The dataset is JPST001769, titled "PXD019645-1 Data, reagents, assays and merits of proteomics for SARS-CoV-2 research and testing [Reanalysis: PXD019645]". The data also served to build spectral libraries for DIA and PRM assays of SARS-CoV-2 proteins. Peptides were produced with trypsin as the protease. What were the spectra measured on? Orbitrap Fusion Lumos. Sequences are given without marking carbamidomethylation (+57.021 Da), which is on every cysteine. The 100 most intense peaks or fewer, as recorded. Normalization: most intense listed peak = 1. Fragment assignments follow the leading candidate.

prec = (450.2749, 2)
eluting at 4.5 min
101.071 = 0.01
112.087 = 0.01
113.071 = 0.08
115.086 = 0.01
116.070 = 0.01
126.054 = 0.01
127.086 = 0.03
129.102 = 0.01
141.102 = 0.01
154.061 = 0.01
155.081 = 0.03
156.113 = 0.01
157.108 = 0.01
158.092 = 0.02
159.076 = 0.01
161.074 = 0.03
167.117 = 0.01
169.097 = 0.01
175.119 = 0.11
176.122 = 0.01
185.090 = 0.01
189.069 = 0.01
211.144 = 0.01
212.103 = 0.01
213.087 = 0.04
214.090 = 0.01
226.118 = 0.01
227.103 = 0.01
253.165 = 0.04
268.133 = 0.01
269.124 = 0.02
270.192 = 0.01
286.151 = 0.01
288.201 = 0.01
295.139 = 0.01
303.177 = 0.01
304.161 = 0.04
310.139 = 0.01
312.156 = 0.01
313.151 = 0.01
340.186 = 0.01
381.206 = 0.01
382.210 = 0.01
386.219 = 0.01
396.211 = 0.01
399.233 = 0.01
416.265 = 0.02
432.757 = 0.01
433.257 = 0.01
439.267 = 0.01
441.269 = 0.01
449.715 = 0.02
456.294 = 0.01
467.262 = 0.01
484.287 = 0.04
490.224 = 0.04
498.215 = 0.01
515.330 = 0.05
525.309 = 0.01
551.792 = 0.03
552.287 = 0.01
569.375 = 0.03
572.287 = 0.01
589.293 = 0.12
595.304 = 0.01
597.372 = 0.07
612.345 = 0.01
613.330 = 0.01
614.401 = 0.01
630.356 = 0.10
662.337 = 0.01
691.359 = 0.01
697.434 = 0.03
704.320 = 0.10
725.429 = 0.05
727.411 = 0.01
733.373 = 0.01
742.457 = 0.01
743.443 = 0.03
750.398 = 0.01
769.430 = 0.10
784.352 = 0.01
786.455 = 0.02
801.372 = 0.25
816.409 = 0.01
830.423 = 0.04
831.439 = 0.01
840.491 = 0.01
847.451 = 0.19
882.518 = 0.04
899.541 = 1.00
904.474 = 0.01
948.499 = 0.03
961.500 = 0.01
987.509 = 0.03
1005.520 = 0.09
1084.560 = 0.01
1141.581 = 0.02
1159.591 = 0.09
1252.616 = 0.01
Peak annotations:
175.119,y1 +R
303.177,y2 +Q
416.265,y3 +L
515.330,y4 +V
630.356,y5 +D
786.455,y6 +R
270.192,b2 +LR
484.287,b4 +DV
597.372,b5 +L
725.429,b6 +Q
157.108,y1-H2O
158.092,y1-NH3
286.151,y2-NH3
399.233,y3-NH3
612.345,y5-H2O
613.330,y5-NH3
769.430,y6-NH3
253.165,b2-NH3
467.262,b4-NH3
456.294,a4
569.375,a5
697.434,a6
441.269,p-H2O++
899.541,p
101.071,Q immonium
112.087,R-NH3 immonium
176.122,y1 isotope
Suggested sequence: LRDVLQR
Estimated confidence: 99%
Modified residues: none | Formula: C38H70N14O11 | Theoretical neutral mass: 898.5348 Da | Mass error: +0.4 ppm | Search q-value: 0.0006 | Order taken from the database: none